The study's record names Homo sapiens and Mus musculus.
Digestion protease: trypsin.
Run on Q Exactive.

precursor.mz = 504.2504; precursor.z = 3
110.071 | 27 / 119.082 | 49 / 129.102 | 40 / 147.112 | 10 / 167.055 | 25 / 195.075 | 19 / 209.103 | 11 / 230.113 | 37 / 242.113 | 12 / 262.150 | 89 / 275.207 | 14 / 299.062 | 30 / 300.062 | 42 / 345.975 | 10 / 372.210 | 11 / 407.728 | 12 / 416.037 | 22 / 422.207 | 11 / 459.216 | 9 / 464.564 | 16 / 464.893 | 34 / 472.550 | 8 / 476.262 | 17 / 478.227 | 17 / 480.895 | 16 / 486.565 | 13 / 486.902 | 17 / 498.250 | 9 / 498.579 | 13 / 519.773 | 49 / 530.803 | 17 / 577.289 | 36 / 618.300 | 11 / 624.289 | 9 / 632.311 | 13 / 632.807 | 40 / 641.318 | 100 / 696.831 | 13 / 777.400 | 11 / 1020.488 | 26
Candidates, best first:
1. TQQDSHAPLRDSR (0.99)
Modifications: none; Formula: C60H99N23O23; Calculated monoisotopic mass: 1509.7284 Da; Share of listed intensity explained: 50%; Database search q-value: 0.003; Protein's organism: Homo sapiens; Measured neutral mass: 1509.729 Da; Peptide ends: one end was not made by the enzyme
Fragment matches: 110.071 (H immonium) | 209.103 (int. HA) | 230.113 (b2) | 262.150 (y2) | 372.210 (y6^2) | 407.728 (y7^2) | 476.262 (y8^2) | 498.250 (prec-18^3) | 498.579 (prec-17^3) | 519.773 (y9^2) | 577.289 (y10^2) | 632.311 (y11-18^2) | 632.807 (y11-17^2) | 641.318 (y11^2) | 696.831 (y12-17^2)